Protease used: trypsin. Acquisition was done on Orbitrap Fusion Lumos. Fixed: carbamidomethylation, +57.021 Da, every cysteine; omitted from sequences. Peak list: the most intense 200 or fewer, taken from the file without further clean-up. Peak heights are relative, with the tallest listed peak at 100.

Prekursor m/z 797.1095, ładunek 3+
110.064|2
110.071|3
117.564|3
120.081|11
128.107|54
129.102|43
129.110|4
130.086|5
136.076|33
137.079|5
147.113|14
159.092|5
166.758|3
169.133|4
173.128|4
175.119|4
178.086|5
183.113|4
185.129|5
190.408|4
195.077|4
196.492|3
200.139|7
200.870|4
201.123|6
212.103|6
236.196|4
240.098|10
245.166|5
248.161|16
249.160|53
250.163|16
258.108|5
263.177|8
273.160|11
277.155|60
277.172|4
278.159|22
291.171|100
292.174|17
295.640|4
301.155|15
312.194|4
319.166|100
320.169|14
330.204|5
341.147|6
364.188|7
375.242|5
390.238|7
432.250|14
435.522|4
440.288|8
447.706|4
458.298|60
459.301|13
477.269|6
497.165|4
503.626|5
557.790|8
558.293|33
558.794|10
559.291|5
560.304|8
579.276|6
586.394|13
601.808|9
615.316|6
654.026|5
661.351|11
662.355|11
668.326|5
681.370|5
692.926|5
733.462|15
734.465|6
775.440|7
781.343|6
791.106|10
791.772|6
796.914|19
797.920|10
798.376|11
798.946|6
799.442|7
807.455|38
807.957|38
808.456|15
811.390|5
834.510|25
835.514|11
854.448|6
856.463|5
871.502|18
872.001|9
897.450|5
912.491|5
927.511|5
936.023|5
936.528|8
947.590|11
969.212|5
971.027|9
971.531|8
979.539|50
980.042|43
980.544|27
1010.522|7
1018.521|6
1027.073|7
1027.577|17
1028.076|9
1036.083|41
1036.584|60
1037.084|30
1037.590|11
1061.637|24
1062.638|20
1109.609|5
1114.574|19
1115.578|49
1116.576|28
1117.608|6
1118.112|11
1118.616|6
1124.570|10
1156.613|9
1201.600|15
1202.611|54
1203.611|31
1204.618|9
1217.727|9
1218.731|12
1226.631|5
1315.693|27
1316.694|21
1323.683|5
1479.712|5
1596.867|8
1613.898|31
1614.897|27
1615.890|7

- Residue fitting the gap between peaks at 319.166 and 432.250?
  The observed gap, 113.084, agrees with the residue mass of leucine or isoleucine (L/I), 113.084.

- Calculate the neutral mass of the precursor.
  Taking the proton mass 1.00728 off the m/z and then multiplying by 3 gives 2388.307 Da.

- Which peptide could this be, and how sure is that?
  (+42.01)-IYISEKPGNQGVNLTFKPITK
Confidence in the match: fairly confident, 85%
Other candidates: nothing close

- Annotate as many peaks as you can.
  120.081 immonium F, 128.107 a1, 129.102 y1-H2O, 129.110 a1 13C, 130.086 y1-NH3, 136.076 immonium Y, 137.079 immonium Y 13C, 147.113 y1, 173.128 internal IS-CO, 183.113 internal IS-H2O, 201.123 internal IS, 248.161 y2, 249.160 internal YI-CO, 250.163 internal YI-CO 13C, 277.155 internal YI, 278.159 internal YI 13C, 291.171 a2, 292.174 a2 13C, 301.155 b2-H2O, 312.194 internal PIT, 319.166 b2, 320.169 b2 13C, 364.188 internal YIS, 432.250 b3, 440.288 y4-H2O, 458.298 y4, 459.301 y4 13C, 586.394 y5, 615.316 b11^2+, 733.462 y6, 734.465 y6 13C, 791.106 precursor-H2O^3+, 798.946 y15-NH3^2+, 799.442 y15-NH3^2+ 13C, 807.455 y15^2+, 807.957 y15^2+ 13C, 808.456 y15^2+ 13C2, 834.510 y7, 835.514 y7 13C, 871.502 y16^2+, 872.001 y16^2+ 13C, 912.491 b8-H2O, 927.511 y17-NH3^2+, 936.023 y17^2+, 936.528 y17^2+ 13C, 947.590 y8, 971.027 y18-NH3^2+, 971.531 y18-NH3^2+ 13C, 979.539 y18^2+, 980.042 y18^2+ 13C, 980.544 y18^2+ 13C2, 1027.073 y19-H2O^2+, 1027.577 y19-NH3^2+, 1028.076 y19-NH3^2+ 13C, 1036.083 y19^2+, 1036.584 y19^2+ 13C, 1037.084 y19^2+ 13C2, 1037.590 y19^2+ 13C3, 1061.637 y9, 1062.638 y9 13C, 1117.608 y20^2+, 1118.112 y20^2+ 13C, 1118.616 y20^2+ 13C2, 1217.727 y11, 1218.731 y11 13C, 1596.867 y15-NH3, 1613.898 y15, 1614.897 y15 13C, 1615.890 y15 13C2